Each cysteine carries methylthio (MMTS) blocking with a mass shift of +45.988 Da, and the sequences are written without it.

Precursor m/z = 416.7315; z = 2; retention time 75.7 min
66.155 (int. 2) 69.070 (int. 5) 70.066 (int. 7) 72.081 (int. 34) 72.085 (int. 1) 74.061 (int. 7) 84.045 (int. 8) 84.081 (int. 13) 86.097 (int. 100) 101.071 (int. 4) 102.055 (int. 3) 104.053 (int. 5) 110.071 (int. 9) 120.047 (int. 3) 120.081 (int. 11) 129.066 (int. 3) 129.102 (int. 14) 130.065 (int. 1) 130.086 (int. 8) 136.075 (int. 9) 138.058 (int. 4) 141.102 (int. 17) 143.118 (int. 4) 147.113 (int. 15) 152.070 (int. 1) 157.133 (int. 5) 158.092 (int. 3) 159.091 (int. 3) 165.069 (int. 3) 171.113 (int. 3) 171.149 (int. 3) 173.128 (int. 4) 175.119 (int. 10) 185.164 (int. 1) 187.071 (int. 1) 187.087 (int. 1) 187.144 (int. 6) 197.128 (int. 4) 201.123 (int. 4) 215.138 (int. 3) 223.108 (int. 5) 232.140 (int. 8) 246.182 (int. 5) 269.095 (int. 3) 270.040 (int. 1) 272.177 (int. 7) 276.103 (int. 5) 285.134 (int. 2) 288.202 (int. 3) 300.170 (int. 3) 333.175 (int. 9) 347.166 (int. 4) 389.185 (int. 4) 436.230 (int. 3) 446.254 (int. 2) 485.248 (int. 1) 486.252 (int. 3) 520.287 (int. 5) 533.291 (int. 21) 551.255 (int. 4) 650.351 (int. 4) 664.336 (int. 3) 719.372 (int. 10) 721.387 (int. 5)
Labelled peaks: 147.11 [y1], 333.18 [y3], 533.29 [y5], 719.37 [y6], 300.17 [b2], 129.10 [y1-18], 130.09 [y1-17], 272.18 [a2], 84.05 [imm(E-18)], 84.08 [imm(K-17)], 86.10 [imm(L/I)], 102.06 [imm(E)], 159.09 [imm(W)]
ID: IWSIGEK, almost certain
Molecular formula: C39H61N9O11
Error: -0.7 ppm
Share of listed intensity explained: 46%
Bonds covered: 4 of 6
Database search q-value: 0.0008
Protein: Probable di- and tripeptidase DUG2 (DUG2, P38149)
Position in protein: 96-102
Protein's organism: Saccharomyces cerevisiae
Measured neutral mass: 831.448 Da

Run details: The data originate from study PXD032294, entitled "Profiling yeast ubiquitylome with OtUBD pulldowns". Sample species: Saccharomyces cerevisiae. Sample details: material: whole cell lysate, affinity pulldown eluate; medium: YPD; time: mid-exponential phase. The protein sample was treated with trypsin for digestion. Recorded on Q Exactive.